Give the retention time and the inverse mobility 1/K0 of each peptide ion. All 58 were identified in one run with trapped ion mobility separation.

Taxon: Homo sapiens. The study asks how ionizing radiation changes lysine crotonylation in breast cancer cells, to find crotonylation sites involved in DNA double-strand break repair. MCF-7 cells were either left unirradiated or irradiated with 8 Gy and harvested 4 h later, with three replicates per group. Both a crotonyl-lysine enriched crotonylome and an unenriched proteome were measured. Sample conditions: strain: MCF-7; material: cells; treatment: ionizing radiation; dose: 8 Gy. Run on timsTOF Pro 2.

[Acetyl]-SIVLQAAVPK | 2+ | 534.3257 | 31.1 min | 0.922
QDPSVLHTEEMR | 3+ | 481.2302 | 21.5 min | 0.782
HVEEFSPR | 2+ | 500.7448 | 14.5 min | 0.863
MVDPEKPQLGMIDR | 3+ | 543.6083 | 32.0 min | 0.834
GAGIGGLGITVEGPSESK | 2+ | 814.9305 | 40.4 min | 1.039
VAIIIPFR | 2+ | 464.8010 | 50.6 min | 0.816
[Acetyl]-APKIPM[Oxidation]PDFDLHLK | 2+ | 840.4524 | 51.8 min | 1.125
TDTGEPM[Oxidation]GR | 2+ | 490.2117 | 10.3 min | 0.801
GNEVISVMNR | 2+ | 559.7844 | 29.1 min | 0.879
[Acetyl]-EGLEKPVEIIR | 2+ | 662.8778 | 42.6 min | 0.988
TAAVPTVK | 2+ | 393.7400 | 14.5 min | 0.741
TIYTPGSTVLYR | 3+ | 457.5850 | 27.9 min | 0.794
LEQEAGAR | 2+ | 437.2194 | 10.4 min | 0.797
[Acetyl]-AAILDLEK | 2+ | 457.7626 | 25.4 min | 0.886
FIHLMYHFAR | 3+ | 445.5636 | 34.5 min | 0.799
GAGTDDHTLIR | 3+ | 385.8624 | 16.2 min | 0.740
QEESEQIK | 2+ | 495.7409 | 10.8 min | 0.853
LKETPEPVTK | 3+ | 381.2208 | 15.0 min | 0.733
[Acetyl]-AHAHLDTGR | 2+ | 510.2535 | 30.1 min | 0.880
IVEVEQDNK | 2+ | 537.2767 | 21.8 min | 0.861
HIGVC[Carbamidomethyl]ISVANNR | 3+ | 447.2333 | 25.6 min | 0.790
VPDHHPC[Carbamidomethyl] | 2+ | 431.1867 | 9.5 min | 0.778
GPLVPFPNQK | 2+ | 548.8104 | 28.8 min | 0.917
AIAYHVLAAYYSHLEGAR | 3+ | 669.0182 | 42.2 min | 0.961
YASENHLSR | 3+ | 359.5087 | 10.7 min | 0.735
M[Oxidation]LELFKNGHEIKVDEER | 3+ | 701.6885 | 44.5 min | 0.891
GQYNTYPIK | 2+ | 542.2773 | 22.6 min | 0.885
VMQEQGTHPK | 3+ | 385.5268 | 10.3 min | 0.713
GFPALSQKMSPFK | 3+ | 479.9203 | 41.3 min | 0.818
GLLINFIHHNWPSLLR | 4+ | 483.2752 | 53.7 min | 0.829
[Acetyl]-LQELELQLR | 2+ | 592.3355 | 47.4 min | 0.933
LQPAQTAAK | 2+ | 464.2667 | 11.1 min | 0.807
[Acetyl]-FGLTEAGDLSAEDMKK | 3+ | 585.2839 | 47.4 min | 0.829
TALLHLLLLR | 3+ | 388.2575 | 52.8 min | 0.794
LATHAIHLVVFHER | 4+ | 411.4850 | 28.6 min | 0.775
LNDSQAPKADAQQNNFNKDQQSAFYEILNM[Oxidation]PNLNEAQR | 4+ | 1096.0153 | 42.9 min | 0.984
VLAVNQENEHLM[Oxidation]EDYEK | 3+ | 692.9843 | 24.9 min | 0.958
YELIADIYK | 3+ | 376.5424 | 28.3 min | 0.743
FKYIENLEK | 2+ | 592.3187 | 28.5 min | 0.914
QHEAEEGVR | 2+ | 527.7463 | 9.6 min | 0.844
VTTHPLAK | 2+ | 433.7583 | 10.9 min | 0.817
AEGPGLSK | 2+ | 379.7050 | 12.0 min | 0.737
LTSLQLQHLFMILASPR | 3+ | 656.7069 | 59.0 min | 0.917
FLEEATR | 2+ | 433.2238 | 20.3 min | 0.782
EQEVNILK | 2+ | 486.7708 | 26.4 min | 0.833
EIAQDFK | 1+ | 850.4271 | 20.0 min | 1.112
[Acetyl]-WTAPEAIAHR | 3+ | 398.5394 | 4.0 min | 0.712
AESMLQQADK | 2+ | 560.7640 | 18.7 min | 0.881
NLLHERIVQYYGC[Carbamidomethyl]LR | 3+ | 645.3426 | 45.0 min | 0.896
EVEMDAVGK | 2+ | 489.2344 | 19.9 min | 0.832
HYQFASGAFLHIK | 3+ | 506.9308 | 34.9 min | 0.851
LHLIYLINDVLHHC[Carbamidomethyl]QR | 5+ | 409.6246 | 50.6 min | 0.755
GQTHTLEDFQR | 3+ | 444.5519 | 19.8 min | 0.742
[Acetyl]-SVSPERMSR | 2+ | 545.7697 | 13.0 min | 0.869
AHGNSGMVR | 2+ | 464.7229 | 9.0 min | 0.804
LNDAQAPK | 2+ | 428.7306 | 10.9 min | 0.807
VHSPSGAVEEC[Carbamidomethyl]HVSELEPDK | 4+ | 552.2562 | 21.4 min | 0.852
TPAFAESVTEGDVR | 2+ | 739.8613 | 31.7 min | 1.008